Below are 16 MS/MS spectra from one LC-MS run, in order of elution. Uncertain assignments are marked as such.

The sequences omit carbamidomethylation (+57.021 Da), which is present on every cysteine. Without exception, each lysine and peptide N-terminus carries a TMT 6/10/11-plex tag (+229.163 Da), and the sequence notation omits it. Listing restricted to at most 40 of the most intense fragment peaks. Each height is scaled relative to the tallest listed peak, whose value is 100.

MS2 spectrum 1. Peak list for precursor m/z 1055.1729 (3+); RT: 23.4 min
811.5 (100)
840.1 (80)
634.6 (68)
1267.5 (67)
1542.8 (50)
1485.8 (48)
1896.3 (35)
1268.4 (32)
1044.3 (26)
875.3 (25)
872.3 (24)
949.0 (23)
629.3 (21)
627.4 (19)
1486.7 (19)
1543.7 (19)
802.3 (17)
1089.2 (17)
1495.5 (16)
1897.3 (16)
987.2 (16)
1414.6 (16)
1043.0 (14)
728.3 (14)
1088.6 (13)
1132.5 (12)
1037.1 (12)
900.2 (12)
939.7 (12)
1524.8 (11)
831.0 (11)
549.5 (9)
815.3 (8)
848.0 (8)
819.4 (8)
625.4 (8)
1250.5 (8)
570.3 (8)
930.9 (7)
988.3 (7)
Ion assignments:
811.5 → y17 2+
840.1 → y18 2+
634.6 → y13 2+
1267.5 → y13
1542.8 → b16
1485.8 → b15
1268.4 → y13 isotope
1044.3 → b10
875.3 → y19 2+
872.3 → y9
949.0 → b20 2+
629.3 → b5
627.4 → y6
1486.7 → b15 isotope
1543.7 → b16 isotope
802.3 → y17-H2O 2+
1089.2 → y24 2+
1495.5 → b32 2+
987.2 → b9
1414.6 → b14
728.3 → y7
1132.5 → y25 2+
900.2 → b8
1524.8 → y16
831.0 → y18-H2O 2+
549.5 → y11 2+
815.3 → y8
1250.5 → y13-NH3
570.3 → y5
988.3 → b9 isotope
First choice: GPTGSP[Oxidation]GTSGP[Oxidation]P[Oxidation]GSAGPP[Oxidation]GSP[Oxidation]GPQGSTGPQGIR - 35%; other - 65%

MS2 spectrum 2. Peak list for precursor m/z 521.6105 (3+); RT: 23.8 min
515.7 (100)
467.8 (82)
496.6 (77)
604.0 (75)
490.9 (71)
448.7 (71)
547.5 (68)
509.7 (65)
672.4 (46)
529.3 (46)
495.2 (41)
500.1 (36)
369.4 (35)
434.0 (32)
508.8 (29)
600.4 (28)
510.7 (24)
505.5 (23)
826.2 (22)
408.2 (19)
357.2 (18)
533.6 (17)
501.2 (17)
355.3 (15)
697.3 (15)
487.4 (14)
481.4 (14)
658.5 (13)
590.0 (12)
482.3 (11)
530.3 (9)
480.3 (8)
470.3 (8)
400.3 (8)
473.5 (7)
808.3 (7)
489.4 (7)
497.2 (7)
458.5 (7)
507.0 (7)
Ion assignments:
515.7 → p-H2O 3+
467.8 → b11 3+
604.0 → b9 2+
490.9 → b7 2+
448.7 → b10 3+
547.5 → b8 2+
672.4 → b10 2+
529.3 → b3
369.4 → b5 2+
434.0 → b6 2+
600.4 → b4
826.2 → y8
357.2 → y4
697.3 → y7
530.3 → b3 isotope
470.3 → y5
400.3 → b2
473.5 → y9-H2O 2+
808.3 → y8-H2O
First choice: VAEAHENIIHGSG - 99%
Mods: only the fixed ones; Monoisotopic mass: 1561.8052 Da; Cleavage: one end was not made by the enzyme

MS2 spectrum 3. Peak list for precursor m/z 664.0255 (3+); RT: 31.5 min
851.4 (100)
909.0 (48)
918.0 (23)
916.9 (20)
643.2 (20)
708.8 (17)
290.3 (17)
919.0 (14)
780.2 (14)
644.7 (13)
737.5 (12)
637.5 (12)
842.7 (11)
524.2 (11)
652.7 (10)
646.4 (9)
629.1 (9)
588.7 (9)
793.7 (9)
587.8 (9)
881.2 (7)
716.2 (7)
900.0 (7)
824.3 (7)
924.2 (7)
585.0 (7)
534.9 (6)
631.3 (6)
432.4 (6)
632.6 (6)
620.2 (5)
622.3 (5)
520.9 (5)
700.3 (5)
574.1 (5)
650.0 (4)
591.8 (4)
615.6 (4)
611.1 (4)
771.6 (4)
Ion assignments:
851.4 → b11 2+
708.8 → b8 2+
290.3 → y2
780.2 → y11 2+
644.7 → b7 2+
737.5 → b9 2+
524.2 → b5 2+
588.7 → b6 2+
432.4 → b2
First choice: SN[Deamidated]EKEQLQGLNDR - 75%; SNEKEQLQ[Deamidated]GLNDR - 10%; SNEKEQLQGLN[Deamidated]DR - 10%

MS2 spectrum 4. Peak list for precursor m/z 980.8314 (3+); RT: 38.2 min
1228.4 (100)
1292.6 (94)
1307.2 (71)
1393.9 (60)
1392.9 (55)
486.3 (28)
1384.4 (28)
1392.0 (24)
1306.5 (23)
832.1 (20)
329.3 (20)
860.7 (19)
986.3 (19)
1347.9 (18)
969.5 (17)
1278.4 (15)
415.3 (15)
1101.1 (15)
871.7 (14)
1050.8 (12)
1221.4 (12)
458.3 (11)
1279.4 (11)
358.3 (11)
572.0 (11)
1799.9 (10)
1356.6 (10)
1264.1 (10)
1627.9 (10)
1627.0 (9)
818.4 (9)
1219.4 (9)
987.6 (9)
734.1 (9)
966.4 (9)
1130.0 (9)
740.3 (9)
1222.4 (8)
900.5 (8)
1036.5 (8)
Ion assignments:
1228.4 → y27 2+
1292.6 → y29 2+
1393.9 → b13-NH3 isotope
1392.9 → b13-NH3
486.3 → b3
1306.5 → b27 2+
832.1 → b16 2+
329.3 → y3
860.7 → b17 2+
415.3 → b2
1101.1 → b22 2+
871.7 → y19 2+
1050.8 → b21 2+
458.3 → y4 or a3
358.3 → b1
572.0 → b10 2+
1799.9 → b18-NH3
1264.1 → y28 2+
1219.4 → y27-H2O 2+
734.1 → b14 2+
1130.0 → b23 2+
740.3 → y8
First choice: QGAP[Oxidation]GASGDRGPP[Oxidation]GPVGPP[Oxidation]GLTGPAGEPGR - 35%; other - 65%

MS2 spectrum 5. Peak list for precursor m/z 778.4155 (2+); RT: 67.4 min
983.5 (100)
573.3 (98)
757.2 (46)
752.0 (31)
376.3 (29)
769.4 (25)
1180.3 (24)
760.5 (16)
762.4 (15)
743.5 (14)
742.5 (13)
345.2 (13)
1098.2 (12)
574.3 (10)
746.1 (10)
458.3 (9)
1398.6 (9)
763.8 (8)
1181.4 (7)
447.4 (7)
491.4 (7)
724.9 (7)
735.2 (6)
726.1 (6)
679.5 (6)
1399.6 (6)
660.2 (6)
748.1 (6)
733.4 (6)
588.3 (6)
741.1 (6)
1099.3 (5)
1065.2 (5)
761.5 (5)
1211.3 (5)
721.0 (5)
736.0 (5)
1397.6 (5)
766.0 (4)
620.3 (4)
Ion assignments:
983.5 → y6
573.3 → b3
376.3 → y1
769.4 → p-H2O 2+
345.2 → b1
574.3 → b3 isotope
458.3 → b2
491.4 → y2
660.2 → b4
733.4 → y4
620.3 → y3
First choice: DLN[Deamidated]SYLEDK - 99%
Mods: deamidation on N3; Monoisotopic mass: 1554.8183 Da

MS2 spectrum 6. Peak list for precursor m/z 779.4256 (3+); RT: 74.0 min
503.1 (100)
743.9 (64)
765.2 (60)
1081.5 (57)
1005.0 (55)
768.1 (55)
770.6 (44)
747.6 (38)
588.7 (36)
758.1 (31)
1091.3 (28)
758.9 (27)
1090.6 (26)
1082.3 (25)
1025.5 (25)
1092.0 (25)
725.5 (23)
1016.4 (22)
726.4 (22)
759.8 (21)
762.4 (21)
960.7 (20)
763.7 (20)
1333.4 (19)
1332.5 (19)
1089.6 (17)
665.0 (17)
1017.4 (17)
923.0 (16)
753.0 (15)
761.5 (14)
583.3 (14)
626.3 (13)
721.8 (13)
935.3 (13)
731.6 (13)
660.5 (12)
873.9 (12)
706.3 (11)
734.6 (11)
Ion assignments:
503.1 → y6 2+
1081.5 → b16 2+
1005.0 → y16 2+
588.7 → y8 2+
762.4 → b5
960.7 → b14 2+
923.0 → y15 2+
731.6 → y11 2+
873.9 → y14 2+
First choice: VYVGNLGNNGN[Deamidated]KTELER - 70%; VYVGNLGNN[Deamidated]GNKTELER - 20%

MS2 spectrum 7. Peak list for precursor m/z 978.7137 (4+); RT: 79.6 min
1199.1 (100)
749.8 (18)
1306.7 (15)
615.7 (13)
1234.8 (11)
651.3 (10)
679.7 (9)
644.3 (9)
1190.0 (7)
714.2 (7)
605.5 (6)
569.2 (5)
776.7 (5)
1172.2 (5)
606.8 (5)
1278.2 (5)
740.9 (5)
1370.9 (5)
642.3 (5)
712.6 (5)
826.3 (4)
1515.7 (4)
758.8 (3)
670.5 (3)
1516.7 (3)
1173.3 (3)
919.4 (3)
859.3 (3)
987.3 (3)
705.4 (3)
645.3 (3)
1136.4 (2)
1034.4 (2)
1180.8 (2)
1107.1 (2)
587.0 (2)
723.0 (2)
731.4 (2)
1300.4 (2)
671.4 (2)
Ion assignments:
1199.1 → y21 2+
1306.7 → y24 2+
1234.8 → y22 2+
679.7 → b12 2+
644.3 → b4
605.5 → y3
1278.2 → y23 2+
1370.9 → y26 2+
1515.7 → b14
1516.7 → b14 isotope
919.4 → y14 2+
859.3 → b6
987.3 → b7
645.3 → b4 isotope
1180.8 → b23 2+
1107.1 → y19 2+
731.4 → b5
First choice: EEGVSQQGQGAGSAPSGSGSSWVQ[Deamidated]GDDPSM[Oxidation]SLTQK - 45%; EEGVSQQGQGAGSAPSGSGSSWVQGDDPSM[Oxidation]SLTQ[Deamidated]K - 15%; EEGVSQQGQGAGSAPSGSGSSWVQ[Deamidated]GDDP[Oxidation]SMSLTQK - 10%; other - 30%

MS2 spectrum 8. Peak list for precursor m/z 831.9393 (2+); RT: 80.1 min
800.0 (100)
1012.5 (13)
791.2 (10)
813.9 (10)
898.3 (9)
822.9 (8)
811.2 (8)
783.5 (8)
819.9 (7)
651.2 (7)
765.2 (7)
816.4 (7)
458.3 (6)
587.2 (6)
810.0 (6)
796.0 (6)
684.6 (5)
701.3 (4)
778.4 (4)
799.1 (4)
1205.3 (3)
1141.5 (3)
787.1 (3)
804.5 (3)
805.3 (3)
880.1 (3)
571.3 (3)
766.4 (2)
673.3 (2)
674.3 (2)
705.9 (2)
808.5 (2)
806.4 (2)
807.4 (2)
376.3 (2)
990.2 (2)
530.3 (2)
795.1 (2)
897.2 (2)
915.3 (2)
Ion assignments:
1012.5 → b7
822.9 → p-H2O 2+
783.5 → b5
651.2 → y6
458.3 → b2
684.6 → b4
571.3 → b3
First choice: IDILVNN[Deamidated]GGM[Oxidation]SQR - 80%; IDILVN[Deamidated]NGGM[Oxidation]SQR - 20%

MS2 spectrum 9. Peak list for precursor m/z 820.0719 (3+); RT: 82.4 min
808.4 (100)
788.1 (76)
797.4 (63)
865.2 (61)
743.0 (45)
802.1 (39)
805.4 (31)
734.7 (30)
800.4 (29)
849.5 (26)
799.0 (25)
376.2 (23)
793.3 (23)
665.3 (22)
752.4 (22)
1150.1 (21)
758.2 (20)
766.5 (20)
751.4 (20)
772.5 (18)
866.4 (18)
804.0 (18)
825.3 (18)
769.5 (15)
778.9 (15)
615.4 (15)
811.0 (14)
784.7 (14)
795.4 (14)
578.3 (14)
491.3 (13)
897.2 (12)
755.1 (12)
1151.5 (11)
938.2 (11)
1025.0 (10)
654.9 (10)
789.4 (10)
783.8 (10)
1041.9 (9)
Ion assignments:
808.4 → b13-H2O 2+ or y5-NH3
805.4 → y13 2+
849.5 → b5
376.2 → y1
665.3 → y4
825.3 → y5
615.4 → b9-H2O 2+
578.3 → y3
491.3 → y2
897.2 → b14 2+
938.2 → y6
654.9 → y10 2+
1041.9 → b17 2+
First choice: LCCSVP[Oxidation]TSPATTICSSDK - 30%; other - 70%

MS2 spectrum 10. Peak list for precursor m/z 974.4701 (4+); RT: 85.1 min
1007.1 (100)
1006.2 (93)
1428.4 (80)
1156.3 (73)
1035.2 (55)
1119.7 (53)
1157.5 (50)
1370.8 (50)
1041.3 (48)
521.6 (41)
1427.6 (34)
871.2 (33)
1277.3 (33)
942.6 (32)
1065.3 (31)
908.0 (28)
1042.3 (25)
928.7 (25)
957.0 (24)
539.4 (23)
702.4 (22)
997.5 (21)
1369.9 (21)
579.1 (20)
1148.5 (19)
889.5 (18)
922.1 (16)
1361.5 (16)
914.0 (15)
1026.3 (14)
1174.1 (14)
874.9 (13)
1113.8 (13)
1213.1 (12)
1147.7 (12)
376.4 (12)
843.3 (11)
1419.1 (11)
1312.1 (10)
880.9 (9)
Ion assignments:
1006.2 → b18 2+
1156.3 → y7
1035.2 → b19 2+
1041.3 → y6
1427.6 → b26 2+
871.2 → b15 2+
1277.3 → b23 2+
1042.3 → y6 isotope
928.7 → b16 2+
957.0 → b17 2+
539.4 → y2
702.4 → y3
997.5 → b18-H2O 2+
1369.9 → b25 2+
1148.5 → b21 2+
914.0 → y13 2+
1026.3 → b19-H2O 2+ or b19-NH3 2+
1213.1 → b22 2+
376.4 → y1
1419.1 → b26-NH3 2+ or b26-H2O 2+
1312.1 → b24-NH3 2+ or b24-H2O 2+
First choice: QLSQATAAATNHTTDN[Deamidated]GVGPEEESVDPNQYYK - 60%; QLSQATAAATN[Deamidated]HTTDNGVGPEEESVDPNQYYK - 10%; Q[Deamidated]LSQATAAATNHTTDNGVGPEEESVDPNQYYK - 10%; other - 20%

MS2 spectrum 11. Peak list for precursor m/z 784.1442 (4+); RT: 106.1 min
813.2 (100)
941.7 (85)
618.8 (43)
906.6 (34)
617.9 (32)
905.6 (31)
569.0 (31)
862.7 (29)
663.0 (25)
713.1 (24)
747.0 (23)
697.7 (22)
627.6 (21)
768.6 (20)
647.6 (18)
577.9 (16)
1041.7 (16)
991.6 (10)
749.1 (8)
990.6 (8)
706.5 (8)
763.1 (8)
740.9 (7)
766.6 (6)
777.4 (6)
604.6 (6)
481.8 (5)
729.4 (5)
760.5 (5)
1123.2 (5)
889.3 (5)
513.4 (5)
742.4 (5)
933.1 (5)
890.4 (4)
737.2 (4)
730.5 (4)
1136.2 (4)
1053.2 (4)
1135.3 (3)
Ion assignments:
813.2 → y13 2+
941.7 → y16 2+
862.7 → y14 2+
713.1 → y11 2+
768.6 → y12-H2O 2+
647.6 → y10 2+
1041.7 → y18 2+
777.4 → y12 2+
729.4 → b5
1123.2 → y19 2+
513.4 → b3
First choice: VALSECYTVASVAEMPQN[Deamidated]YRPHPQR - 50%; VALSECYTVASVAEMPQNYRPHPQ[Deamidated]R - 25%; VALSECYTVASVAEMPQ[Deamidated]NYRPHPQR - 20%

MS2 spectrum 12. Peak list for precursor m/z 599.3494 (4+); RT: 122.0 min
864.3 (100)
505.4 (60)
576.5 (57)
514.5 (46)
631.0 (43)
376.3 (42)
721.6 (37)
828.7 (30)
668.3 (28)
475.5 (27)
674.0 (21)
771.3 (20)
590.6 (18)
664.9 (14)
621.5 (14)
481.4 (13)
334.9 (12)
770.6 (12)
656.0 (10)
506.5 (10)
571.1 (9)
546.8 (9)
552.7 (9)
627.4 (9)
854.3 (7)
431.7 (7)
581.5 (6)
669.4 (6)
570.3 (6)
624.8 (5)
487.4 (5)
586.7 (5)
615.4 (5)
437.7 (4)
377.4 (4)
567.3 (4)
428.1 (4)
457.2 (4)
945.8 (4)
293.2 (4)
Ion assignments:
864.3 → b12 2+
505.4 → y2
376.3 → y1
721.6 → b9 2+
828.7 → b11 2+
668.3 → y3
771.3 → b10 2+
664.9 → b8 2+
621.5 → b7 2+
334.9 → y3 2+
656.0 → b8-H2O 2+
571.1 → b6 2+
854.3 → y5
669.4 → y3 isotope
487.4 → y2-H2O
377.4 → y1 isotope
945.8 → b13 2+
First choice: VLPDKETSLVDAYEK - 99%
Mods: only the fixed ones; Monoisotopic mass: 2393.3662 Da; Cleavage: one end was not made by the enzyme

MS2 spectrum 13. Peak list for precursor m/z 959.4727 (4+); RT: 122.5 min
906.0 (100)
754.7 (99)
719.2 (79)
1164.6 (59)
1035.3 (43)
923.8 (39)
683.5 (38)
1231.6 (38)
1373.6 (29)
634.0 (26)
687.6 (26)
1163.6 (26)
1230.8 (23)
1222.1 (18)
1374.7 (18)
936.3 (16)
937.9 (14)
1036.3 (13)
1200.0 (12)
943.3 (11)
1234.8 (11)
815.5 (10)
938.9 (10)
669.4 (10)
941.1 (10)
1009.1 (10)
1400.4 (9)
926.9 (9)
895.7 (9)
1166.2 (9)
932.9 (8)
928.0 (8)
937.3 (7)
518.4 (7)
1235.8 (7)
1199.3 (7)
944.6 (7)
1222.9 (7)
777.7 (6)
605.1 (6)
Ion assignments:
754.7 → b12 2+
719.2 → b11 2+
1035.3 → y10
683.5 → b10 2+
1231.6 → b21 2+
1373.6 → y13
634.0 → b9 2+
687.6 → y13 2+
1163.6 → y11
1222.1 → b21-H2O 2+
1374.7 → y13 isotope
1036.3 → y10 isotope
1200.0 → y23 2+
1234.8 → y24 2+
1009.1 → b17 2+
1400.4 → b24 2+
895.7 → b15 2+
518.4 → y10 2+
944.6 → b16 2+
First choice: HQQEQEAEGVAAPADPEMVTLPLQPSSTM[Oxidation]GQVGR at M+1 - 75%; HQQEQEAEGVAAPADPEMVTLPLQP[Oxidation]SSTMGQVGR at M+1 - 10%

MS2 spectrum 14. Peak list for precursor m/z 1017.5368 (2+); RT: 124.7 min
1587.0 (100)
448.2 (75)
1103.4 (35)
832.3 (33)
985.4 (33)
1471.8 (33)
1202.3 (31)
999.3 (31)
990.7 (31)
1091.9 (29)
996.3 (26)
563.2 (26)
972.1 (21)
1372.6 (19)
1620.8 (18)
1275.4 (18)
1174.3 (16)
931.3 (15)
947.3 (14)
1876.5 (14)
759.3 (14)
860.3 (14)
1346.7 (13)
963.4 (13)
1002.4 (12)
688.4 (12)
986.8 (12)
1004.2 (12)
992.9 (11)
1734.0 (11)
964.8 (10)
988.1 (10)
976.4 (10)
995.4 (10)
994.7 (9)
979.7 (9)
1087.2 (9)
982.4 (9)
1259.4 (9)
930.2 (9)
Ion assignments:
1587.0 → b14
448.2 → y3
1103.4 → b9
832.3 → y7
1471.8 → b13
1202.3 → b10
563.2 → y4
1372.6 → b12
1620.8 → y15
1275.4 → y12
1174.3 → y11
931.3 → y8
947.3 → b7
759.3 → b5
860.3 → b6
1346.7 → y13
688.4 → b4
1004.2 → b8
1734.0 → y16
976.4 → a8
1087.2 → y10
1259.4 → b11
930.2 → b7-NH3
First choice: AINCATSGVVGLVN[Deamidated]CLR - 99%
Mods: deamidation on N14; Monoisotopic mass: 2033.0601 Da

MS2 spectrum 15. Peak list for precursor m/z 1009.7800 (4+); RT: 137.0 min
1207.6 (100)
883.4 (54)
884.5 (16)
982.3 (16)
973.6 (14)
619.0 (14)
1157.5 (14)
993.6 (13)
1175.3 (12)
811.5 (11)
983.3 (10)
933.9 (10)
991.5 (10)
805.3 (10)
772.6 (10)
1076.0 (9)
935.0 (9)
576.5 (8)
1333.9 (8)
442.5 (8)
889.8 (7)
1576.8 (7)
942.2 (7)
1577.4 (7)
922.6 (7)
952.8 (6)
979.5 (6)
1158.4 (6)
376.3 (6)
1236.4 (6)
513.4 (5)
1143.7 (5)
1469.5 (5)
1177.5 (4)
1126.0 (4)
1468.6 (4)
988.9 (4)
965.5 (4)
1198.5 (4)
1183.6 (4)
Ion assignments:
883.4 → y6
884.5 → y6 isotope
619.0 → b8 2+
1157.5 → b18 2+
811.5 → y14 2+
805.3 → b19 3+
1076.0 → b17 2+
1333.9 → b22 2+
442.5 → y6 2+
1576.8 → b27 2+
922.6 → b23 3+
376.3 → y1
513.4 → y2
First choice: RPHDYQPLP[Oxidation]GMSENPSVYVPGVVSTVVPDSAHK at M+2 - 70%; RPHDYQPLPGM[Oxidation]SENPSVYVPGVVSTVVPDSAHK at M+2 - 10%; other - 20%

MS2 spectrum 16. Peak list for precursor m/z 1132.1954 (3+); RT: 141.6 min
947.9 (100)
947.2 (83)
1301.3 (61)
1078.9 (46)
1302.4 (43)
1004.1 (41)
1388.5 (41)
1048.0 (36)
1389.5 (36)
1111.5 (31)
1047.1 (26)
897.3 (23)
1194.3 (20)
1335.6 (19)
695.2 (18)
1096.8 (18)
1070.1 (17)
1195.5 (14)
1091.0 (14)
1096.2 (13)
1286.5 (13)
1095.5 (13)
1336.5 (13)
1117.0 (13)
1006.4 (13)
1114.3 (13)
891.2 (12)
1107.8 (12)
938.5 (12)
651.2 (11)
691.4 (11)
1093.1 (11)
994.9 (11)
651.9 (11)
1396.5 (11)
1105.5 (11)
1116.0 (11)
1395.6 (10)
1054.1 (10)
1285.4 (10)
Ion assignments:
947.9 → b15 2+
1301.3 → y8
1302.4 → y8 isotope
1004.1 → b16 2+
1388.5 → y9
1048.0 → b17 2+
1389.5 → y9 isotope
1335.6 → b10
1336.5 → b10 isotope
1006.4 → b7
938.5 → b15-H2O 2+
651.2 → y8 2+
691.4 → b4
994.9 → b16-H2O 2+
First choice: GQYLSLDTEVDEENALSP[Oxidation]EACYECK - 30%; other - 70%

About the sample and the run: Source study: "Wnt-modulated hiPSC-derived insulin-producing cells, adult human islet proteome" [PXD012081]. Material from Homo sapiens was analysed. The sample: run type: fraction series; material: hiPSC-derived pancreatic endocrine cells and adult pancreatic islets (mixed in TMT pool); extract: basic pH reversed-phase peptide fraction. Proteins were subjected to digestion with trypsin. Acquisition details: instrument Orbitrap Fusion, fragmentation CID. Fragments were measured at unit resolution, so match them within 0.5 m/z.